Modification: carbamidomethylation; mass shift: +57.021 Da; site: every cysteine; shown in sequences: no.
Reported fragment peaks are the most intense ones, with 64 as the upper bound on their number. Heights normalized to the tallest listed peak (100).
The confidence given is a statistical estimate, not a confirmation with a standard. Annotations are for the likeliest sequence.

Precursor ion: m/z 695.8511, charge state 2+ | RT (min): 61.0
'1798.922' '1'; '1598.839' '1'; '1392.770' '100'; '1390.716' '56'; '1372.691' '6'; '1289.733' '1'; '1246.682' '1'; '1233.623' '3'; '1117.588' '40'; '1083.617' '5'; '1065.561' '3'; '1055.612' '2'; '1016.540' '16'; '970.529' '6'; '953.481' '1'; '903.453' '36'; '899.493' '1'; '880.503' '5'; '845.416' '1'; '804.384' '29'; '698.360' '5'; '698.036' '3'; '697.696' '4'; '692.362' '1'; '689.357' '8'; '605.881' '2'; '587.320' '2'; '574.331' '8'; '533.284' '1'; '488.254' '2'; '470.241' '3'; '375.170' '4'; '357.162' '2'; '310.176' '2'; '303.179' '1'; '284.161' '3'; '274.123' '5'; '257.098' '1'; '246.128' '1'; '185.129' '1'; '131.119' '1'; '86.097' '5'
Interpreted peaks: y11+ (1117.588) | y9+ (903.453) | y8+ (804.384) | y10+ (1016.540) | y7+ (689.357) | y6+ (574.331) | b2+ (274.123) | imm L/I (86.097) | b3+ (375.170) | b4-H2O+ (470.241) | b4+ (488.254) | b3-H2O+ (357.162) | b5+ (587.320) | a2+ (246.128) | int LA (185.129) | y3+ (303.179)
Best hit: LCTIVDDGTLAGR
Certainty: firm, 99%
Could also be: none close
Chemical formula: C57H99N17O21S | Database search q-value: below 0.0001 | Observed mass: 1389.688 Da | Residues whose order the peaks leave open: L1-C2, G8-L10, A11-R13

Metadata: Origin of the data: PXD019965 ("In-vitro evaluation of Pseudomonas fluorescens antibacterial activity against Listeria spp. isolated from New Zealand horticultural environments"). Species of origin: Pseudomonas fluorescens. Pseudomonas fluorescens isolates from an apple packhouse that inhibit Listeria on solid media were profiled by whole-cell lysate proteomics to compare secretion system proteins, especially the type VI secretion system, among strains. Four strains were analysed. The sample: material: cells; medium: BHI broth; time: 24 h growth; extract: whole-cell lysate, tryptic digest. The proteins had been digested by trypsin. The instrument was TripleTOF 6600.